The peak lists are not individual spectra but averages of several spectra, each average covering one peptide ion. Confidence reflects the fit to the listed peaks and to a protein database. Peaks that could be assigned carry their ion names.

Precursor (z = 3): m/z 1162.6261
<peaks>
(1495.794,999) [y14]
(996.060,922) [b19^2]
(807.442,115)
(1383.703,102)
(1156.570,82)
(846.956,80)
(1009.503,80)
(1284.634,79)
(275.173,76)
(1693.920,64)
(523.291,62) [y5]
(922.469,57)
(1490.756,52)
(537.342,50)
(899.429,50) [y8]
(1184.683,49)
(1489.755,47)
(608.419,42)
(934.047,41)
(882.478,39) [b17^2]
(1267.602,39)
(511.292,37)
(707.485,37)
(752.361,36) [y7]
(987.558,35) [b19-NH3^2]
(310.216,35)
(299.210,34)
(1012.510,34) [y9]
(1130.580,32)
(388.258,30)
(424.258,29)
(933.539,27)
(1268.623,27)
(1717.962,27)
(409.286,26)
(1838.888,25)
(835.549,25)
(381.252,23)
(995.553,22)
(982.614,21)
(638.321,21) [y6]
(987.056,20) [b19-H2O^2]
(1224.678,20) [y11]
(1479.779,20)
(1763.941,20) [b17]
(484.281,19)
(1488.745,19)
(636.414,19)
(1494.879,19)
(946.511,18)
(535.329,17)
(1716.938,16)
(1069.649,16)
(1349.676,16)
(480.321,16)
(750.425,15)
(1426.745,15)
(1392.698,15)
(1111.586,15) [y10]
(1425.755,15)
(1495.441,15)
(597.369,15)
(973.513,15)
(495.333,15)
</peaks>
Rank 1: AVGN[+0.9840]GRILENGEVKPLDVKVGDIVIFNDGYGVK [45%]; or AVGNGRILEN[+0.9840]GEVKPLDVKVGDIVIFNDGYGVK [45%]
The site of the modification is ambiguous.
Protein's organism: Escherichia coli

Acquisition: The sample is from Escherichia coli. Which fragmentation method? HCD.